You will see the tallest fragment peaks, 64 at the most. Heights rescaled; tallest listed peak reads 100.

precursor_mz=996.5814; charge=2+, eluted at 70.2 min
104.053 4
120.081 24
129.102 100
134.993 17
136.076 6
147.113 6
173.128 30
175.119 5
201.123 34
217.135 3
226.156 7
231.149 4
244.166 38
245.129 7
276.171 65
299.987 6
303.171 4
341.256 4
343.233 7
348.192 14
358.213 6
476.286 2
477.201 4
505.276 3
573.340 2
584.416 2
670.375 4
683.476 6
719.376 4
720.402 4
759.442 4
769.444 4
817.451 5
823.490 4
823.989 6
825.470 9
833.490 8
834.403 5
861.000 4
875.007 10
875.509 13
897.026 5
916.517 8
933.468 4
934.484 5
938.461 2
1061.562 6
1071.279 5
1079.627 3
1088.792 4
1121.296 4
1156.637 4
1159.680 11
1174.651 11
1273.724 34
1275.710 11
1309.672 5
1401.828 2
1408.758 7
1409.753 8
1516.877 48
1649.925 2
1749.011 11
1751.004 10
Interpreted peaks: y1 (147.113), y2 (244.166), y3 (343.233), y5 (584.416), y6 (683.476), y10 (1159.680), y13 (1516.877), b2 (201.123), b3 (348.192), b4 (476.286), b5 (573.340), b6 (720.402), b7 (833.490), b9 (1079.627), b11 (1309.672), b12 (1408.758), b14 (1649.925), b14²⁺ (825.470), b15 (1749.011), b15²⁺ (875.007), y1-H2O (129.102), y2-H2O (226.156), y12-H2O (1401.828), a2 (173.128), internal-PF-CO (217.135), internal-PF (245.129), internal-FK (276.171), internal-VKL (341.256), internal-PFI (358.213), internal-FVDD (477.201), internal-PFIFVD (719.376), immonium F (120.081), b15²⁺ M+1 (875.509), b12 M+1 (1409.753)
What it could be:
* SIFKPFIFVDDVKLVPK, 99%
Modified residues: none
Theoretical neutral mass: 1991.1496 Da
Precursor mass error: -0.7 ppm
Explained intensity: 72%
Backbone bonds with an ion: 12 of 16
From protein: Secernin-1 (SCRN1, Q12765)
Protein's organism: Homo sapiens
Observed mass: 1991.148 Da

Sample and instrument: In terms of species, the sample is from Homo sapiens. The sample: run type: fraction series; material: ureter tissue; clinical group: healthy; extract: whole tissue protein extract, OFFGel isoelectric focusing prefractionation, tryptic digest; method: Q Exactive, 120 min reversed-phase gradient, DDA; fraction: OFFGel fraction 2. The digest was prepared with trypsin. Ions fragmented via HCD.